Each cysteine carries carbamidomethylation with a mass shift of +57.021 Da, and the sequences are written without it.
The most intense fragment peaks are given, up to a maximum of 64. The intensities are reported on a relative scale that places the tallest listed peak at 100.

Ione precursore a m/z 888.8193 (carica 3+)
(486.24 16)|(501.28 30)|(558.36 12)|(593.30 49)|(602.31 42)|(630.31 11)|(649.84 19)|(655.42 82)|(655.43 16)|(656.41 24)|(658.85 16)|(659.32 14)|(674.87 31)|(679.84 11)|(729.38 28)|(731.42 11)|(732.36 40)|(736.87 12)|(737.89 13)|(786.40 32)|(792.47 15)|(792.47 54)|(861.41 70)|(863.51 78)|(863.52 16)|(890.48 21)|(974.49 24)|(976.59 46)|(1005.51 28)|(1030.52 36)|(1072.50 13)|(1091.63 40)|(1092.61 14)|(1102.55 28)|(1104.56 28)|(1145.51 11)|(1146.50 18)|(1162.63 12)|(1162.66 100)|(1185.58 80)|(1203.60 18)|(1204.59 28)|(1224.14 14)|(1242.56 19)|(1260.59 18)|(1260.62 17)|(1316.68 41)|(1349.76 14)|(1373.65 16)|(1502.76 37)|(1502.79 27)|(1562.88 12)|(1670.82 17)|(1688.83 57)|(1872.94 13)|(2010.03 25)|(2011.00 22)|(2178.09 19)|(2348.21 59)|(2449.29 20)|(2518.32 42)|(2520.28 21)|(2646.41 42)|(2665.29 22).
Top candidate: FREIADEIGATLWADIAHPAGLVAK 0.99
Mods: none
Chemical formula: C122H190N32O35
Error: +10.9 ppm
Share of listed intensity explained: 65%
Cleavages seen: 17 of 24
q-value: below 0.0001
From protein: Serine hydroxymethyltransferase (glyA, A0A3M7TFI4)
Residues: 176-200
Measured neutral mass: 2663.436 Da
Residues whose order the peaks leave open: F1-D6, G9-A10, G21-L22
Peak assignments:
486.24	int(LWAD)
558.36	y(6)
593.30	b(11)-H2O 2+
602.31	b(11) 2+
649.84	b(12)-H2O 2+
655.42	y(7)
658.85	b(12) 2+
674.87	y(13) 2+
731.42	y(14) 2+
732.36	b(6)
792.47	y(8)
861.41	b(7)
863.51	y(9)
974.49	b(8)
976.59	y(10)
1005.51	b(18) 2+
1091.63	y(11)
1102.55	b(10)
1162.66	y(12)
1185.58	b(11)-H2O
1203.60	b(11)
1224.14	b(23) 2+
1316.68	b(12)
1502.76	b(13)
1562.88	y(15)
1670.82	b(15)-H2O
1688.83	b(15)
1872.94	b(17)
2010.03	b(18)
2178.09	b(20)
2348.21	b(22)
2518.32	b(24)

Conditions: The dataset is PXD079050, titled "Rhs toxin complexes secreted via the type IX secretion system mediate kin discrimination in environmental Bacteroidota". The sample derives from Chryseobacterium nematophagum. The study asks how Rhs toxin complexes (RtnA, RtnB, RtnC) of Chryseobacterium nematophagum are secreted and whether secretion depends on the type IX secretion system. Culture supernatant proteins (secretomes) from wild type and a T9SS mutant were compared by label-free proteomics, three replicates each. Digestion of the proteins employed trypsin. The instrument in this experiment was timsTOF HT.